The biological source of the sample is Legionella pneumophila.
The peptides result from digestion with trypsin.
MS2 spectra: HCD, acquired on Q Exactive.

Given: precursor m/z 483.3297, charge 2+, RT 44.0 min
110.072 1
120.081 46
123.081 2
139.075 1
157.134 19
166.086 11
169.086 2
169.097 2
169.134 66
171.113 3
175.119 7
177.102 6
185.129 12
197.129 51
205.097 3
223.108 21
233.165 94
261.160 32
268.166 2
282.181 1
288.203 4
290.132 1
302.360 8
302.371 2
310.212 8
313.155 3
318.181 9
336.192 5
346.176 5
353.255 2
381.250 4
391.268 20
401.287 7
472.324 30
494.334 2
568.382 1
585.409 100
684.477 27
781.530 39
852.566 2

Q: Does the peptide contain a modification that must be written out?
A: No, there is none to report.

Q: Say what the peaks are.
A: 175.119 y1; 288.203 y2; 401.287 y3; 472.324 y4; 585.409 y5; 684.477 y6; 781.530 y7; 391.268 y7^2+; 852.566 y8; 185.129 b2; 282.181 b3; 381.250 b4; 494.334 b5; 568.382 y5-NH3; 157.134 a2; 353.255 a4; 169.097 internal-AP; 169.134 internal-PV-CO; 197.129 internal-PV; 268.166 internal-APV; 310.212 internal-PVI

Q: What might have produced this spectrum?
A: LAPVIALLR
Certainty: 0.99
Also possible: none in contention

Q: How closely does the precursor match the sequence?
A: The calculated m/z comes out at 483.3289, for an error of +1.6 ppm.

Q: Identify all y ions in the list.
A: y1, y2, y3, y4, y5, y6, y7 and y8.

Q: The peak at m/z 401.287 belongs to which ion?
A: The peak at m/z 401.287 is assigned to y3, which represents the last 3 residues (LLR), charge 1+.

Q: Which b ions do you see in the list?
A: b2, b3, b4 and b5.